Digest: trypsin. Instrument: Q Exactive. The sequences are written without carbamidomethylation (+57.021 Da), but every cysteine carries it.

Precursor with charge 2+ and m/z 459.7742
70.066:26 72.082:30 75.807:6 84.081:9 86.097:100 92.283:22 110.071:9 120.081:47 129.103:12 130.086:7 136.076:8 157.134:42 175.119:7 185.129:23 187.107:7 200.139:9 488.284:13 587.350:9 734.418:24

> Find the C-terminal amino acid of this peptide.
Arginine (R).

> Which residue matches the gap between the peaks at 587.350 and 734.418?
The separation is 147.068, consistent with phenylalanine (F) at residue mass 147.068.

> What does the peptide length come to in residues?
The peptide is 8 residues long.

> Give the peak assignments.
y1 +R 175.12, y4 +EIA 488.28, y5 +V 587.35, y6 +F 734.42, b2 +AL 185.13, a2 157.13, imm V 72.08, imm L/I 86.10, imm F 120.08

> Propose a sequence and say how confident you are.
ALFVEIAR, high

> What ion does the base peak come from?
The peak at m/z 86.097 is the ion imm L/I, which here means the immonium ion of leucine or isoleucine.

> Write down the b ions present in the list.
b2.

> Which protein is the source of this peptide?
Canine-like rab-type small G protein (THAPSDRAFT_261381, B8BUG2, Thalassiosira pseudonana), residues 159 to 166.